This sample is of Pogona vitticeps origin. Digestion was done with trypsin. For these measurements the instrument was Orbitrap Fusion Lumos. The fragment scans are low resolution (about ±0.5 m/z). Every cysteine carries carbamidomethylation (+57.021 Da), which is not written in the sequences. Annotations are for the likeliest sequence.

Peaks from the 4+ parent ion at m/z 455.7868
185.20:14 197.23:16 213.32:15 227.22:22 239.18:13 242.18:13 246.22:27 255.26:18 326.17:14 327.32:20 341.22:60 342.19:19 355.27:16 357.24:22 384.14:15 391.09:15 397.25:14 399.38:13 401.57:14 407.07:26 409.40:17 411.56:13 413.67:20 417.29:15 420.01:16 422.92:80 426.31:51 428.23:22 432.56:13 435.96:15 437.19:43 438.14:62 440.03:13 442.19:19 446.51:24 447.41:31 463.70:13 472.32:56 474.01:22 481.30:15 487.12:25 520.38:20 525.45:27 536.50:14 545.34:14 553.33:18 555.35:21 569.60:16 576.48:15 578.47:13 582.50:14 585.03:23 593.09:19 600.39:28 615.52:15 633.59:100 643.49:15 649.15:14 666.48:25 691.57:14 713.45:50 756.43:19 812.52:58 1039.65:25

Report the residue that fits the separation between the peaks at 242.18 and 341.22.
The peaks are 99.04 apart, matching valine (V) with residue mass 99.07.

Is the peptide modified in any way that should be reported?
No.

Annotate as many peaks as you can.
[(246.22, "y2"), (472.32, "y4"), (600.39, "y5"), (713.45, "y6"), (812.52, "y7"), (1039.65, "y9"), (520.38, "y9++"), (585.03, "y10++"), (633.59, "y11++"), (422.92, "y11+++"), (242.18, "b2"), (341.22, "b3"), (555.35, "b5"), (545.34, "b10-H2O++"), (426.31, "a4"), (357.24, "y3-H2O or y6++")]

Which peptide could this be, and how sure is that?
KIVITPENIVLKPEVK - 99%

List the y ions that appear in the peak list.
y2, y4, y5, y6, y7, y9, y10 and y11.